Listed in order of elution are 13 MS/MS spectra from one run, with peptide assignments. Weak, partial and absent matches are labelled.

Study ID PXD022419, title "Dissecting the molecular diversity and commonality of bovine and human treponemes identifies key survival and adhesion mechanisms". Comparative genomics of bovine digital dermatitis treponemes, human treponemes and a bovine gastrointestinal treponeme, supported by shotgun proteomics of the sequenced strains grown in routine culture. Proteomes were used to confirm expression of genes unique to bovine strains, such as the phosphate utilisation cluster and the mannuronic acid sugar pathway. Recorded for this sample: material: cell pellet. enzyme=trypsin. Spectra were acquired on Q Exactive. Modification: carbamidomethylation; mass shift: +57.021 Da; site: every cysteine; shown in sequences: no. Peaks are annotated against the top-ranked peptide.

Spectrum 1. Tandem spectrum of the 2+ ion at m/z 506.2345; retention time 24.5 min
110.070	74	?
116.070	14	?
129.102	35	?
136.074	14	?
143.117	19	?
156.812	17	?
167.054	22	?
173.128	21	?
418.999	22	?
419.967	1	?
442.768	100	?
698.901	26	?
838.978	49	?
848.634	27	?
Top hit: no reliable match

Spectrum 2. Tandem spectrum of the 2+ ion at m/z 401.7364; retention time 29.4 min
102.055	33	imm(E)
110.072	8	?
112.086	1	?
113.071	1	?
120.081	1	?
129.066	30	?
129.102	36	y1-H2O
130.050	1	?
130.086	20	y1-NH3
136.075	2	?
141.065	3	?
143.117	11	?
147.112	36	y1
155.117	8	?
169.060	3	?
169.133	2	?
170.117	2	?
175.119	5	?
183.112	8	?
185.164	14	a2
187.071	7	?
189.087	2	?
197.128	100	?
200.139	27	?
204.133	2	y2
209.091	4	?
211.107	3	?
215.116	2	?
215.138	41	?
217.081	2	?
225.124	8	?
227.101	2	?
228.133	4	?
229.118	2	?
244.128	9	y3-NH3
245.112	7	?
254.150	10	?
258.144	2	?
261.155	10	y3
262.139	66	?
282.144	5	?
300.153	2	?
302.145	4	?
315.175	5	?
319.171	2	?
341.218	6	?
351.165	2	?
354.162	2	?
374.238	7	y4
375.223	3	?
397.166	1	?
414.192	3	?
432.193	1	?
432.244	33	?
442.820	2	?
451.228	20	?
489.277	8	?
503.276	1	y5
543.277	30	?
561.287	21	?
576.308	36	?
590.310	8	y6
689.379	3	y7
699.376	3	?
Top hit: LVSEIGGK, good

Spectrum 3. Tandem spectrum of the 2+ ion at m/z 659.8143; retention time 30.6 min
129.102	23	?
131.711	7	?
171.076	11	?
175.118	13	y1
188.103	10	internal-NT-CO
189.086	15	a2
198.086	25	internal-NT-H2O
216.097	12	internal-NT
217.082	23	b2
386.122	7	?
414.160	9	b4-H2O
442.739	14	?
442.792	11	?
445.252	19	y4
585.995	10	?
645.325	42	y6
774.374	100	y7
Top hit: SENTIEAEGNVR, good

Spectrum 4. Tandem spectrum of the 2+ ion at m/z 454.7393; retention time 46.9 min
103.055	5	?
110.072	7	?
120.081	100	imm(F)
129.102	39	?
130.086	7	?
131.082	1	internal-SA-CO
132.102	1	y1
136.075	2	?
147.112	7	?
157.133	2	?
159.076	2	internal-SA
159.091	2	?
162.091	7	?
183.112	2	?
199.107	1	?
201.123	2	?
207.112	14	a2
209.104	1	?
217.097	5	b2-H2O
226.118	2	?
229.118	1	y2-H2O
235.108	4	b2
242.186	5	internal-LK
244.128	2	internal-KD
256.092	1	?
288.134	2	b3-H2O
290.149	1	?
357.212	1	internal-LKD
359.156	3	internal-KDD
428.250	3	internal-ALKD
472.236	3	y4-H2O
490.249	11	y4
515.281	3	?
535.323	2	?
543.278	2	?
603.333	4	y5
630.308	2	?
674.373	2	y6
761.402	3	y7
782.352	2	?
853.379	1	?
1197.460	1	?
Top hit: FSALKDDL, good

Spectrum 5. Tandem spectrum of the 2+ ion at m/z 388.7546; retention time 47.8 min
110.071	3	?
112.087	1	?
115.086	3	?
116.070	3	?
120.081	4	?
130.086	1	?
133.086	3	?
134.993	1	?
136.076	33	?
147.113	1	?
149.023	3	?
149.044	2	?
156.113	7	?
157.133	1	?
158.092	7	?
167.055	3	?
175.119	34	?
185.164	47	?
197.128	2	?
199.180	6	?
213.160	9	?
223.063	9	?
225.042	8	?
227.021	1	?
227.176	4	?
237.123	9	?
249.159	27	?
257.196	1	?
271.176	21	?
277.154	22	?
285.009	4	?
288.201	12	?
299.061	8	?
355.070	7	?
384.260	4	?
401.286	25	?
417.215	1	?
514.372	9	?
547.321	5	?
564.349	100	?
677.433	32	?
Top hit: not identified

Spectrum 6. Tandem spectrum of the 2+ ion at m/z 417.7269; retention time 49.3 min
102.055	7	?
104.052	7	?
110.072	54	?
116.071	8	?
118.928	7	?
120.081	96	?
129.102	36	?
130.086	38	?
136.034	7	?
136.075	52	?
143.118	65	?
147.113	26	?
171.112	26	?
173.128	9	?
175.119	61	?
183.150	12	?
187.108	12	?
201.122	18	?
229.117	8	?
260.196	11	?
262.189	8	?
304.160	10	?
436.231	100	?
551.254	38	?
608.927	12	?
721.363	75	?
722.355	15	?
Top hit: none found

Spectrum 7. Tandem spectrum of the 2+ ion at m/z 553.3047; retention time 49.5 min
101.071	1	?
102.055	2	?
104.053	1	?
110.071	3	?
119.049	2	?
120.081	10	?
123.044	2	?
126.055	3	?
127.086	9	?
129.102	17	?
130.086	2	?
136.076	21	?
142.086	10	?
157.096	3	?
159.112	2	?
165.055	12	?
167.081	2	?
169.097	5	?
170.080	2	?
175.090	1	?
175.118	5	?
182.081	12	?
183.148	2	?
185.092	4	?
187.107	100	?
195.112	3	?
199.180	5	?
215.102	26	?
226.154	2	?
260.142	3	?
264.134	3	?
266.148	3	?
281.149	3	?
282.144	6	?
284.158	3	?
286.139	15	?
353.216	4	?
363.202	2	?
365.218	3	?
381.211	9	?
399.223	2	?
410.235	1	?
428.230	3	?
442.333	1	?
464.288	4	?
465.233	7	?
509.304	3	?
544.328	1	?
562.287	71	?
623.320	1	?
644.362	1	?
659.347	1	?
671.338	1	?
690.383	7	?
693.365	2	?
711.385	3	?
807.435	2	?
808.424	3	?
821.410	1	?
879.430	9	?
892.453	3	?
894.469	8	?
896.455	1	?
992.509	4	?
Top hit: no peptide assigned

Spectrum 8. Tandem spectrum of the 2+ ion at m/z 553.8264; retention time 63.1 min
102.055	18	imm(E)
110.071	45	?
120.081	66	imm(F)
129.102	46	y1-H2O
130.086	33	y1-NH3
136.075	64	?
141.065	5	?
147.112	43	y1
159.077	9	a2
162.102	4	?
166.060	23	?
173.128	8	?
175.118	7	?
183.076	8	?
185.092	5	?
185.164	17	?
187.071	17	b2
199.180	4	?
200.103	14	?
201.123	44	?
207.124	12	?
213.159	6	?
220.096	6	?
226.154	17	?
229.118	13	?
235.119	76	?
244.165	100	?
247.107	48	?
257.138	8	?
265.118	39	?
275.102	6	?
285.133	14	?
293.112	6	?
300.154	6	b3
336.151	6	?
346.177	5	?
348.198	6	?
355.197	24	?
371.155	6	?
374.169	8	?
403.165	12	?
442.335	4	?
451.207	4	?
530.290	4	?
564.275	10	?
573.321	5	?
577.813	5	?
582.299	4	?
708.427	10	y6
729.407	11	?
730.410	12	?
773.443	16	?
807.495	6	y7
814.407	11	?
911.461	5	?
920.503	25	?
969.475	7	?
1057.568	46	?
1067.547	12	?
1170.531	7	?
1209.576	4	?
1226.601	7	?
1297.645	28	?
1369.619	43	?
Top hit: GELVTSFLIK, fair

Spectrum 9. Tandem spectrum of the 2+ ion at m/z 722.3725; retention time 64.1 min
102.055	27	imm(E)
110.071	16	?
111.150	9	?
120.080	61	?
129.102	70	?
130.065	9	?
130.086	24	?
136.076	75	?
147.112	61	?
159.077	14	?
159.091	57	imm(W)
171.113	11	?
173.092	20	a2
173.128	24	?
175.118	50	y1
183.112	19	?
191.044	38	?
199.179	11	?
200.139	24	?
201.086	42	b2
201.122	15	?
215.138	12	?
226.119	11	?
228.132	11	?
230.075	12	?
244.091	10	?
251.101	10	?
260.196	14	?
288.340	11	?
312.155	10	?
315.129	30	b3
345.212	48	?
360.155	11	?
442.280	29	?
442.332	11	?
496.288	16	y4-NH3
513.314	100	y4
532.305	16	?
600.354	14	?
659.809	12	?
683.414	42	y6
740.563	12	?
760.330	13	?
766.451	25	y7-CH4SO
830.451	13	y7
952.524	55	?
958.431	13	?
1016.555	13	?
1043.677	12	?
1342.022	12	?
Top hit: AENLWM(+15.99)GIPQLR, good

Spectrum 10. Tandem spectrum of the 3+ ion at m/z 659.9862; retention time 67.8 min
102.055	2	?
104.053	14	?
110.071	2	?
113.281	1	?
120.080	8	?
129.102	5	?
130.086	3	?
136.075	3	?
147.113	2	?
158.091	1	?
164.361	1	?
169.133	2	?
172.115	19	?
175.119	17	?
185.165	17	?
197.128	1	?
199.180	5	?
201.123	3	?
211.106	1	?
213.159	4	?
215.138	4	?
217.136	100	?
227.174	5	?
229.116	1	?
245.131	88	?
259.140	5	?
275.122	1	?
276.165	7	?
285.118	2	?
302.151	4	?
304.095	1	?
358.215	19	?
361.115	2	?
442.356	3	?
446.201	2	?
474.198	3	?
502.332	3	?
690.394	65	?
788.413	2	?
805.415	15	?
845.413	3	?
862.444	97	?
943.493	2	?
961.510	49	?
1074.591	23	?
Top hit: none found

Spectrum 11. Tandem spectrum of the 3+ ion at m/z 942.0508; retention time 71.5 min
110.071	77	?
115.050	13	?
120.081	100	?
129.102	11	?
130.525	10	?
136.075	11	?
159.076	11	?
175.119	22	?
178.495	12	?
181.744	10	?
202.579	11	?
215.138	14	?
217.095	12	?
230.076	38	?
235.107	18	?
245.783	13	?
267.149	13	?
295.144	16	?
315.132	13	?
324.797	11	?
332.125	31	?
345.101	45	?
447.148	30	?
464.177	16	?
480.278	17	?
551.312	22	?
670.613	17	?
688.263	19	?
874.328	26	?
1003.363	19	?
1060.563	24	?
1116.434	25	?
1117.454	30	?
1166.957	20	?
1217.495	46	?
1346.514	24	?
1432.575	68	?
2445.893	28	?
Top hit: no reliable match

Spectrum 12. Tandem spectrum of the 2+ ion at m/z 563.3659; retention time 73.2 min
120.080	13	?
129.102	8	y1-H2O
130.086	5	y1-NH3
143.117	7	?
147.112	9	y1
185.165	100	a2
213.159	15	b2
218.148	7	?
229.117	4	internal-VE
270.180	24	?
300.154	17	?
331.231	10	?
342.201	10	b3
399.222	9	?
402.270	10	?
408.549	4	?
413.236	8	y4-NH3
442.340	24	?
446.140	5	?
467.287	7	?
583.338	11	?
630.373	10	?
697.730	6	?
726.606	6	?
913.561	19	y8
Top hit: LVELKIVPSK, tentative

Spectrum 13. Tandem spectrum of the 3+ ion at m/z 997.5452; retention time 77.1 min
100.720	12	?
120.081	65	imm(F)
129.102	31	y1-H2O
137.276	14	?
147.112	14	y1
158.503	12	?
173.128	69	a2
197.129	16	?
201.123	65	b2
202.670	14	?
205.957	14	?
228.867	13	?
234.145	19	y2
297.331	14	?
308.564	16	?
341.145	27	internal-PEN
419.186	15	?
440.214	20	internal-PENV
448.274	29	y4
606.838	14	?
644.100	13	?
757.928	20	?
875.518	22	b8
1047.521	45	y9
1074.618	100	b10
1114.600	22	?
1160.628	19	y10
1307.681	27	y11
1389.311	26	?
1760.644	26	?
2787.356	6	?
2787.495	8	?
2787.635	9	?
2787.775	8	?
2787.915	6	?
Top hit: SITPLLHIQAPENVAVFLDNQEITLSK, good